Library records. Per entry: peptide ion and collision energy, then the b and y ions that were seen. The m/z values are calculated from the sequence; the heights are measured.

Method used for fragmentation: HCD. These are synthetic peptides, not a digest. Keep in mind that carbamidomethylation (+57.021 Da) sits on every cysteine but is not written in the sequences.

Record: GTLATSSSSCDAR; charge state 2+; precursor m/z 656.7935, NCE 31
159.076	8 b2
175.119	7 y1
246.156	19 y2
272.160	20 b3
343.198	18 b4
521.214	8 y4
521.217	8 y10++
608.246	17 y5
695.278	26 y6
782.310	47 y7
869.342	91 y8
970.389	100 y9
1041.427	46 y10

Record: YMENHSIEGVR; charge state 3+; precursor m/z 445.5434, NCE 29
175.119	26 y1
274.187	2 y2
295.111	9 b2
331.209	35 y3
399.217	44 y7++
456.238	30 y8++
460.251	47 y4
520.760	39 y9++
573.336	40 y5
586.280	100 y10++
660.367	96 y6
797.426	31 y7
911.469	11 y8
1040.512	3 y9

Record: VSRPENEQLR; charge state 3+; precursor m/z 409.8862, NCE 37
172.108	1 b3++
175.119	65 y1
187.108	3 b2
288.203	26 y2
343.209	11 b3
416.262	31 y3
440.262	1 b4
443.225	18 y7++
521.275	11 y8++
545.304	17 y4
564.791	100 y9++
569.304	16 b5
659.347	22 y5
683.347	13 b6
788.390	11 y6
812.390	2 b7
885.442	53 y7